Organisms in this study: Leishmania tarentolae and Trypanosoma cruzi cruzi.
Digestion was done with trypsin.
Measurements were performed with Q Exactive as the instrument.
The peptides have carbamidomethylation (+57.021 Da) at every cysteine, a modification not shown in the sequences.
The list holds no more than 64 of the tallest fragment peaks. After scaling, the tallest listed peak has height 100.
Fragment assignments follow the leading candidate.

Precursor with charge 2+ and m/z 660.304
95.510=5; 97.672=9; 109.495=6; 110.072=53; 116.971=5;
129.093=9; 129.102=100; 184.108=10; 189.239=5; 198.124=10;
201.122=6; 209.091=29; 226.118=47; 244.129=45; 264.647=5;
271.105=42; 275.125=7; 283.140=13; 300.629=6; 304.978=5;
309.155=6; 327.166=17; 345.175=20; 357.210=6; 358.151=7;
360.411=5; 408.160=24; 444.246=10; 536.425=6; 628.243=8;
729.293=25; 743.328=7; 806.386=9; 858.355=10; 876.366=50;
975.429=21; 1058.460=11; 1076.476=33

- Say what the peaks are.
  271.105 -> y2 +HD, 408.160 -> y3 +H, 628.243 -> y5 +GY, 729.293 -> y6 +T, 876.366 -> y7 +F, 975.429 -> y8 +V, 1076.476 -> y9 +T, 244.129 -> b2 +DK, 345.175 -> b3 +T, 444.246 -> b4 +V, 858.355 -> y7-H2O, 1058.460 -> y9-H2O, 226.118 -> b2-H2O, 327.166 -> b3-H2O, 201.122 -> int(TV), 275.125 -> int(HH), 358.151 -> int(GYH), 110.072 -> imm. H

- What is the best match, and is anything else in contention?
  {"DKTVFTGYHHD": "very strong"}

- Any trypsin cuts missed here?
  1, on the C-terminal side of K2.

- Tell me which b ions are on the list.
  b2, b3 and b4.